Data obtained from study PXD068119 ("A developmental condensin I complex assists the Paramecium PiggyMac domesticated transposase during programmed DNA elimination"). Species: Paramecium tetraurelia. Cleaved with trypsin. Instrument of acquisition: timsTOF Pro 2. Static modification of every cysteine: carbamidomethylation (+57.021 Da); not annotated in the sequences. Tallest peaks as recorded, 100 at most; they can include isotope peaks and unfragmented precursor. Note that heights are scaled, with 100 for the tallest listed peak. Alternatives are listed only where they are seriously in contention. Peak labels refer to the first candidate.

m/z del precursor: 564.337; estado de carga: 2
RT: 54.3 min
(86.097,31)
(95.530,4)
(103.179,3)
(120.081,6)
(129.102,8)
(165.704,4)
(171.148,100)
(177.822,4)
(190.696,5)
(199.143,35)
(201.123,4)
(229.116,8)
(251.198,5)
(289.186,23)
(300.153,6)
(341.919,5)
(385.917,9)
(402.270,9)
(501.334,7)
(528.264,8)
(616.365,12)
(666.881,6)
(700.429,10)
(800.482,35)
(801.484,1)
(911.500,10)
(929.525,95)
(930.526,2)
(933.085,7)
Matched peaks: y3 (289.186), y4 (402.270), y5 (501.334), y6 (616.365), y8 (800.482), y9 (929.525), b2 (199.143), y1-H2O (129.102), y2-NH3 (201.123), a2 (171.148), internal VE (229.116), internal VEA (300.153), L/I immonium (86.097), y8 13C (801.484), y9 13C (930.526)
What it could be:
1) VVEALDVIAAK, probability 0.99
Molecular formula: C51H90N12O16
Matched intensity: 81%
Backbone bonds with an ion: 6 of 10
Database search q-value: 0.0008